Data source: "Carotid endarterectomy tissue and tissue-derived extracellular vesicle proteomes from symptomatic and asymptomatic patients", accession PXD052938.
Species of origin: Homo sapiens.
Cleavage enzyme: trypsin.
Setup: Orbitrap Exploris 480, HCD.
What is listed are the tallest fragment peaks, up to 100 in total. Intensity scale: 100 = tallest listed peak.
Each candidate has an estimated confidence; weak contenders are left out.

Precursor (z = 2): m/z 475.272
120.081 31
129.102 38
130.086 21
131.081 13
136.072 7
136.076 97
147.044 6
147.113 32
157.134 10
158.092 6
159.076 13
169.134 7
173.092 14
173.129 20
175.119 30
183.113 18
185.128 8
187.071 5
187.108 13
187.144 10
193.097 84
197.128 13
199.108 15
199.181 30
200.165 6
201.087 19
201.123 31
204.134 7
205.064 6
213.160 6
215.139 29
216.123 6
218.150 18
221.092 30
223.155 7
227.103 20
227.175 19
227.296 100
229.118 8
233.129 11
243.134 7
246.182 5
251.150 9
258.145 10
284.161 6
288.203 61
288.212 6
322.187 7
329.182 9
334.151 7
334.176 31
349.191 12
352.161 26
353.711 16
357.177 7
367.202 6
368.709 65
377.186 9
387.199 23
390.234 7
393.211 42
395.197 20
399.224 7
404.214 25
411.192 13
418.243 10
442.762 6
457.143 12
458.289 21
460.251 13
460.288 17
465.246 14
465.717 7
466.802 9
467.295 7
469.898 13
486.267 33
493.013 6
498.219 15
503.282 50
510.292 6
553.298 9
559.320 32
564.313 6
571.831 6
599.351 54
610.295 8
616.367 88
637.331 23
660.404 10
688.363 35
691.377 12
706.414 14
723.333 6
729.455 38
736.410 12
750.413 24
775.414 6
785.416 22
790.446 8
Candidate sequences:
1. GYILVGQ(+0.98)AK (confidence 0.98)
Molecular formula: C44H72N10O13; Calculated monoisotopic mass: 948.5280 Da; Share of listed intensity explained: 32%; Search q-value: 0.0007; Species: Homo sapiens; Order taken from the database: G1-Y2, G6-Q7
Annotated peaks: 129.10 -> y1-H2O | 130.09 -> y1-NH3 | 136.08 -> imm Y | 147.11 -> y1 | 193.10 -> a2 | 201.12 -> y2-NH3 | 218.15 -> y2 | 221.09 -> b2 | 329.18 -> y3-H2O | 334.18 -> b3 | 357.18 -> int VGQ(+0.98)A | 399.22 -> int LVGQ(+0.98) | 404.21 -> y4 | 503.28 -> y5 | 616.37 -> y6 | 729.46 -> y7 | 785.42 -> b8-H2O